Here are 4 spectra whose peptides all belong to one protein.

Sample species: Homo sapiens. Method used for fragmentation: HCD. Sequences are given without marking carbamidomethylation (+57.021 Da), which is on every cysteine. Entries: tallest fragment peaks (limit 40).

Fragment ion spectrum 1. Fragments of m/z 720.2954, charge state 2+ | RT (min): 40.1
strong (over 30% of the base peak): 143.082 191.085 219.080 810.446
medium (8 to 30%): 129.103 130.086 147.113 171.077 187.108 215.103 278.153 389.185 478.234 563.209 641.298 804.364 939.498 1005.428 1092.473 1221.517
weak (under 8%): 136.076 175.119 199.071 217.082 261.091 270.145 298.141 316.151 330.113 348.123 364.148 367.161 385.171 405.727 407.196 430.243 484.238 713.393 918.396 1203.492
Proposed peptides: {"SMESSNYYAEMK": 0.99}
Labelled peaks: 129.103 y(1)-H2O; 130.086 y(1)-NH3; 136.076 Imm-Y; 147.113 y(1); 191.085 a(2); 199.071 ES-H2O internal; 217.082 ES internal; 219.080 b(2); 261.091 ME internal; 278.153 y(2); 330.113 b(3)-H2O; 348.123 b(3); 364.148 YAE internal; 389.185 y(3)-H2O; 407.196 y(3); 478.234 y(4); 641.298 y(5); 804.364 y(6); 918.396 y(7); 1005.428 y(8); 1092.473 y(9); 1203.492 y(10)-H2O; 1221.517 y(10)

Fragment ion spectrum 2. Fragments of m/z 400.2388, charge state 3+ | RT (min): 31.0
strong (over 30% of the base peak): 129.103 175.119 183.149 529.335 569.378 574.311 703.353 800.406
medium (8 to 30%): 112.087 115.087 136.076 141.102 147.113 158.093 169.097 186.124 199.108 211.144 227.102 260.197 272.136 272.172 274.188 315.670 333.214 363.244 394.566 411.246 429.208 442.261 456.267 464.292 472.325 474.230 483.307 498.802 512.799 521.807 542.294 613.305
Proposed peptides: {"RN[Deamidated]TTRPALLR": 0.99}
Labelled peaks: 112.087 Imm-R-NH3; 158.093 y(1)-NH3; 175.119 y(1); 272.136 b(2); 315.670 b(5)²⁺; 363.244 y(6)²⁺; 394.566 precursor-NH3³⁺; 464.292 y(8)²⁺; 472.325 y(4); 474.230 b(4); 512.799 b(9)²⁺; 521.807 y(9)²⁺; 569.378 y(5); 613.305 b(5)-NH3

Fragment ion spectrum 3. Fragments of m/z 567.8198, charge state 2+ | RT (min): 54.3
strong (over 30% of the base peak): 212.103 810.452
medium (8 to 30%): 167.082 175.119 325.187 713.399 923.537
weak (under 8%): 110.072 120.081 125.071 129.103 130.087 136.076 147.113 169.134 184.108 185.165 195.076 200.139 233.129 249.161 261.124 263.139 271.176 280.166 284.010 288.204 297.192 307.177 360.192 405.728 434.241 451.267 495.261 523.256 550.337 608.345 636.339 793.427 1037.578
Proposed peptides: {"PNIPYVYIR": 0.99}
Labelled peaks: 136.076 Imm-Y; 175.119 y(1); 184.108 a(2); 195.076 b(2)-NH3; 212.103 b(2); 233.129 PY-CO internal; 261.124 PY internal; 263.139 YV internal; 271.176 y(2)-NH3; 288.204 y(2); 297.192 a(3); 307.177 b(3)-H2O; 325.187 b(3); 360.192 PYV internal; 405.728 y(6)²⁺; 434.241 y(3)-NH3; 451.267 y(3); 523.256 PYVY internal; 550.337 y(4); 636.339 PYVYI internal; 713.399 y(5); 793.427 y(6)-NH3; 810.452 y(6); 923.537 y(7); 1037.578 y(8)

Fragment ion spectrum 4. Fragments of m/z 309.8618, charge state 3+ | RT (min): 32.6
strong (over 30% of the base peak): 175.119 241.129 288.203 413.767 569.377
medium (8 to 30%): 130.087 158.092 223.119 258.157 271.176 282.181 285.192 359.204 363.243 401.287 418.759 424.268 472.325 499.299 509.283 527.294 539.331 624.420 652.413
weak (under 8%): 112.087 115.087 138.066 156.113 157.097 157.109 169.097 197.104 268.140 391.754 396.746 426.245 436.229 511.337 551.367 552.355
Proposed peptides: {"TTRPALLR": 0.99}
Labelled peaks: 112.087 Imm-R-NH3; 157.109 y(1)-H2O; 158.092 y(1)-NH3; 169.097 PA internal; 175.119 y(1); 258.157 TR internal; 271.176 y(2)-NH3; 282.181 PAL internal; 285.192 y(5)²⁺; 288.203 y(2); 359.204 b(3); 363.243 y(6)²⁺; 401.287 y(3); 413.767 y(7)²⁺; 426.245 TRPA internal; 472.325 y(4); 499.299 a(5); 509.283 b(5)-H2O; 527.294 b(5); 552.355 y(5)-NH3; 569.377 y(5)

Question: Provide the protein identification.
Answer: 5-hydroxytryptamine receptor 3A (HTR3A, P46098).

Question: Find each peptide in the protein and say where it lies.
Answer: RNTTRPALLR (27-36), TTRPALLR (29-36), PNIPYVYIR (132-140), SMESSNYYAEMK (222-233).

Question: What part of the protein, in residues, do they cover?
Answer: Sequence coverage: 31/478 residues, 6%.